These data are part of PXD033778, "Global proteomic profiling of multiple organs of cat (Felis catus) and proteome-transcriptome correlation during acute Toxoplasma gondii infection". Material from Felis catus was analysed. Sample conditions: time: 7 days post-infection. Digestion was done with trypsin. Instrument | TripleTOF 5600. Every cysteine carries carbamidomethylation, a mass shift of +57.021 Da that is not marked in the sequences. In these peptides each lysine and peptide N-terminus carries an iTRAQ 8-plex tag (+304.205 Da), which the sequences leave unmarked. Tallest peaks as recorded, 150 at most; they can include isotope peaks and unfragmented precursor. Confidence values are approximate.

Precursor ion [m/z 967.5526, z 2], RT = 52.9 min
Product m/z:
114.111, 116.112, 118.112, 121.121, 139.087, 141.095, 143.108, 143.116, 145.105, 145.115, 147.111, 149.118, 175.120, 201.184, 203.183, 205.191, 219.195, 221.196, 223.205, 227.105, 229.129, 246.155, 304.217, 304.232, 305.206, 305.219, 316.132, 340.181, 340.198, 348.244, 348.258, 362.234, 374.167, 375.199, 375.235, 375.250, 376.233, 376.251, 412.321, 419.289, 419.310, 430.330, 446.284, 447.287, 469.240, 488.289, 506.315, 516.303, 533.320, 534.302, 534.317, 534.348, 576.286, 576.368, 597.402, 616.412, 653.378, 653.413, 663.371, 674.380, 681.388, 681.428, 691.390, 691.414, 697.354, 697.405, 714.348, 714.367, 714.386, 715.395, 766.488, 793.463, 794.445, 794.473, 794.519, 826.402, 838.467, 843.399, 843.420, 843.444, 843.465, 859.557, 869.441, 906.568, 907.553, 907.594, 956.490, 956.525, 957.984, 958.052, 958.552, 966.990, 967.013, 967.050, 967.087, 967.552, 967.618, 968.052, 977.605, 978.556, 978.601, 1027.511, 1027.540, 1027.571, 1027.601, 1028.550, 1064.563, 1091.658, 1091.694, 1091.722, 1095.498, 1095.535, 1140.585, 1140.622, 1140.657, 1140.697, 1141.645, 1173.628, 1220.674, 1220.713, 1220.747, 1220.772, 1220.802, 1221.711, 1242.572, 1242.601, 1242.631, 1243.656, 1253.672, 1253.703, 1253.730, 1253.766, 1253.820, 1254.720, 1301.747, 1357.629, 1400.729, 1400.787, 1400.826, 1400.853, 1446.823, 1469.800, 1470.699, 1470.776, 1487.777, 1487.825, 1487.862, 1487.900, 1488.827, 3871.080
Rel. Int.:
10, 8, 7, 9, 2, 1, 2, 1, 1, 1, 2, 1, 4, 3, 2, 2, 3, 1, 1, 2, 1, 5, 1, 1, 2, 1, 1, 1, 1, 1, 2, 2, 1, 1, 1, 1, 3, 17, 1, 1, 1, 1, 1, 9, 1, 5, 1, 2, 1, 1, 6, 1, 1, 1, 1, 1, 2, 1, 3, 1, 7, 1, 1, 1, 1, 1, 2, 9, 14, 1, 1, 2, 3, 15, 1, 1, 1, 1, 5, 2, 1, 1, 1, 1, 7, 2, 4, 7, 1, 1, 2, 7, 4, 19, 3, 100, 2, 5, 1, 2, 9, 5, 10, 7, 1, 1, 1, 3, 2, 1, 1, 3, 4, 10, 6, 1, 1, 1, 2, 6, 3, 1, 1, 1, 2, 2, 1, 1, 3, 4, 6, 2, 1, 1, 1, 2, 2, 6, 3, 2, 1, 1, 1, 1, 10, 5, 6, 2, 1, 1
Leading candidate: AASFLLALEPELEAR
Estimated confidence: very strong, 99%
Modified residues: only the fixed ones
Matched intensity: 57%
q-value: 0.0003
Protein: Dolichyl-diphosphooligosaccharide--protein glycosyltransferase subunit 1 (RPN1, A0ABI7X044)
Residues: 66-80
Measured neutral mass: 1933.091 Da
Assigned peaks: 114.11 (tag reporter), 116.11 (tag reporter), 118.11 (tag reporter), 121.12 (tag reporter), 175.12 (y1), 229.13 (y2-NH3), 246.16 (y2), 348.26 (a1), 375.20 (y3), 376.25 (b1), 419.29 (a2), 447.29 (b2), 488.29 (y4), 506.32 (a3), 516.30 (b3-H2O), 534.32 (b3), 663.37 (b4-H2O), 681.39 (b4), 697.35 (y6-NH3), 714.39 (y6), 715.40 (y6+i), 794.47 (b5), 826.40 (y7-NH3), 843.42 (y7), 907.55 (b6), 956.49 (y8), 958.55 (prec-H2O(2+)), 967.55 (prec(2+)), 968.05 (prec(2+)+i), 978.60 (b7), 1027.54 (y9), 1028.55 (y9+i), 1091.69 (b8), 1140.62 (y10), 1220.71 (b9), 1253.70 (y11), 1400.79 (y12), 1446.82 (b11), 1469.80 (y13-H2O), 1470.78 (y13-NH3), 1487.83 (y13), 1488.83 (y13+i)